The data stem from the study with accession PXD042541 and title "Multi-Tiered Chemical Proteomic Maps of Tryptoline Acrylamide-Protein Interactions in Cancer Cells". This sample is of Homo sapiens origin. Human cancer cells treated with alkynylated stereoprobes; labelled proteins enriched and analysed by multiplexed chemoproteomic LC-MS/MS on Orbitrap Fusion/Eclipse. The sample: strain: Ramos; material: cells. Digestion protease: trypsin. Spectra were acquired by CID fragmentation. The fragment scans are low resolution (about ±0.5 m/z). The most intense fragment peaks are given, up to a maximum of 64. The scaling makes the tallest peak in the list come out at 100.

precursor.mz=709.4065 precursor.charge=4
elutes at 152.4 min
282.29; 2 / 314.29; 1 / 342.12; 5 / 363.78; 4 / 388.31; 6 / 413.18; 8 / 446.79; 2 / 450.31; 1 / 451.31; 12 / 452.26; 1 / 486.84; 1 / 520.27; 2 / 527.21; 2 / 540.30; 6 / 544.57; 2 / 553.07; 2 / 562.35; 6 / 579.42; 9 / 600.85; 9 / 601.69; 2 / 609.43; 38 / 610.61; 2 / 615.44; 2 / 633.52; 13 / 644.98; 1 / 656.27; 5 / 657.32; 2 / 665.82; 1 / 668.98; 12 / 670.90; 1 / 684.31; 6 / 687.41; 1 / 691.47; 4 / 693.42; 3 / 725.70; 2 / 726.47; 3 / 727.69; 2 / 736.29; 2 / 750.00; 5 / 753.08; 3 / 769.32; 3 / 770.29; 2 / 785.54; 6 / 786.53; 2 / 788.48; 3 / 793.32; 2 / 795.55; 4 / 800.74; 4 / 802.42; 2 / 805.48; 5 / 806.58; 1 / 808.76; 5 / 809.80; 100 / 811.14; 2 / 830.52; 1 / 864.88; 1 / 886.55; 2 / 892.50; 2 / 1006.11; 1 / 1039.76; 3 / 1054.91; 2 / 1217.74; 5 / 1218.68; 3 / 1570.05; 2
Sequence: [Acetyl]-ADLANEEK[TMTpro]PAIAPPVFVFQK[TMTpro], 0.99
PTMs: acetylation on the N-terminus, a TMTpro tag on K8 and a TMTpro tag on K20
Chemical formula: C120[13C]14H210N26[15N]4O36
Theoretical neutral mass: 2833.5875 Da
Mass error: +3.3 ppm
Explained intensity: 68%
Bonds covered: 11 of 19
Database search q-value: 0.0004
Source protein: Ran-binding protein 3 (RANBP3, Q9H6Z4)
Location: 2-21
Protein's organism: Homo sapiens
Ions assigned: 342.12 (b(3)); 363.78 (y(3)++); 413.18 (b(4)); 451.31 (y(1)); 452.26 (y(1) isotope); 527.21 (b(5)); 562.35 (y(2)-NH3); 579.42 (y(2)); 609.43 (b(8)++); 633.52 (y(8)++); 656.27 (b(6)); 657.32 (b(6) isotope); 668.98 (y(9)++); 693.42 (b(10)++); 726.47 (y(3)); 750.00 (b(11)++); 785.54 (b(12)++); 809.80 (y(12)++); 1217.74 (b(8)); 1218.68 (b(8) isotope)